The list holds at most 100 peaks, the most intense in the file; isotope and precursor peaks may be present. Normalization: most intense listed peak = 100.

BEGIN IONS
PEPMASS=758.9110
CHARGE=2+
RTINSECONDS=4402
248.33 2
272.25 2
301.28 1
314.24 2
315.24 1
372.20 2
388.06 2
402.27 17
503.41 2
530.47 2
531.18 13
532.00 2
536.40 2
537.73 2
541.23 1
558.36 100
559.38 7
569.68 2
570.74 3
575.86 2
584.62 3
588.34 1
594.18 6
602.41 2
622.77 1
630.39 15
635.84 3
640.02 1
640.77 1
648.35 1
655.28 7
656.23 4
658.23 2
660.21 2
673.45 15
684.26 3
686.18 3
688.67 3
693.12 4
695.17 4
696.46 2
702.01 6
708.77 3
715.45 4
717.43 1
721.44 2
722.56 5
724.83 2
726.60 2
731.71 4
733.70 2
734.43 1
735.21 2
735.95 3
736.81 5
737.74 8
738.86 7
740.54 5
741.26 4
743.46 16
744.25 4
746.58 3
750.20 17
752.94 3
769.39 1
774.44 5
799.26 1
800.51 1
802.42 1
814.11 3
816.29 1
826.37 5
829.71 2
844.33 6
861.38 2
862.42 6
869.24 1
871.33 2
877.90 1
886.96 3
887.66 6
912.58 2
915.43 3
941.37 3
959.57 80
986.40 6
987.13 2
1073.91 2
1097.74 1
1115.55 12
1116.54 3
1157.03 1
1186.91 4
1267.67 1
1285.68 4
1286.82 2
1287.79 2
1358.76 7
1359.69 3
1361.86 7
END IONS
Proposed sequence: (+229.16)-GDEVLTN(+0.98)GGLVGR
Assignment confidence: confident
Calculated mass: 1515.8096 Da | Mass error: -1.4 ppm | Share of listed intensity explained: 59% | Bond coverage: 7 of 12 | Precursor neutral mass: 1515.807 Da
Ions assigned:
y3-NH3	314.24
b2	402.27
b3	531.18
b3 M+1	532.00
y6	558.36
y6 M+1	559.38
a4	602.41
b4	630.39
y7	673.45
a5	715.45
b5	743.46
p-H2O²⁺	750.20
y8	774.44
b6-H2O	826.37
y9	887.66
b7-H2O	941.37
b7	959.57
y11	1115.55
y11 M+1	1116.54
b11	1285.68
b11 M+1	1286.82

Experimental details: Digestion: trypsin. Run on Orbitrap Fusion Lumos, fragmented with CID. The fragment scans are low resolution (about ±0.5 m/z).